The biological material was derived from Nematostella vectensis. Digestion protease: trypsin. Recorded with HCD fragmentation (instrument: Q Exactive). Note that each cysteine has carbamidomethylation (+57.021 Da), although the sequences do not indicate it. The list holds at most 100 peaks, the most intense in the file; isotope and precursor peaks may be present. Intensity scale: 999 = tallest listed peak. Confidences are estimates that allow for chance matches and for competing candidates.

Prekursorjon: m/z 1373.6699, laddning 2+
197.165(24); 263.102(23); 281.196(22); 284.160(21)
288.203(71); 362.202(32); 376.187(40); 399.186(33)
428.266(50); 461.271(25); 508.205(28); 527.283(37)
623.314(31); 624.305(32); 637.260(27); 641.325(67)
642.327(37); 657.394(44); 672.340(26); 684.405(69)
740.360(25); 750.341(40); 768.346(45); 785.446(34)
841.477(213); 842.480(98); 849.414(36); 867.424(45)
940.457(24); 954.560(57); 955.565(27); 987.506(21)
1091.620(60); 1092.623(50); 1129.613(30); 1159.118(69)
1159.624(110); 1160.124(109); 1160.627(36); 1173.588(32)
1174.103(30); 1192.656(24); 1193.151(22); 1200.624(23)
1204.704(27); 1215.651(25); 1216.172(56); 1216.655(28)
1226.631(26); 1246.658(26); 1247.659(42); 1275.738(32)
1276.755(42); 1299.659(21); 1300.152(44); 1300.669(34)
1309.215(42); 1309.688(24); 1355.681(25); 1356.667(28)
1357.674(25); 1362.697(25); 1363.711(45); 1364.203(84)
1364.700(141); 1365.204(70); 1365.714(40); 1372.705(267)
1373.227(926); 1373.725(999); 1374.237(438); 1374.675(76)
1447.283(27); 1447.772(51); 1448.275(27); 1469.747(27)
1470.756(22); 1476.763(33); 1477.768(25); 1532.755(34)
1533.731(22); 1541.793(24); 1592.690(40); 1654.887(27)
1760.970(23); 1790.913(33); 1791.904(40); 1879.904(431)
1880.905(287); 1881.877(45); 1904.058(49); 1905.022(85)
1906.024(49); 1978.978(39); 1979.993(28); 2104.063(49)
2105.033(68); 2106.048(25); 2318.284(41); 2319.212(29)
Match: TYQDFLVPSYSGGMAGGMVTPIADIR (90%)
PTMs: none
Molecular formula: C122H188N30O38S2
Theoretical neutral mass: 2745.3142 Da
Intensity explained: 17%
Backbone bonds with an ion: 8 of 25
Species: Nematostella vectensis
Residues the ladder does not order: T1-D4, F5-L6, P8-Y10, S11-A15, G16-V19, P21-D24, I25-R26
Assigned peaks: VPS internal = 284.160, y2 = 288.203, DFL internal = 376.187, b4 = 508.205, b5-H2O = 637.260, y6 = 684.405, b6-H2O = 750.341, y7 = 785.446, b7-H2O = 849.414, b7 = 867.424, y19++ = 940.457, y11 = 1129.613, y16 = 1532.755, y19 = 1879.904, y19 isotope = 1880.905, y20 = 1978.978, y20 isotope = 1979.993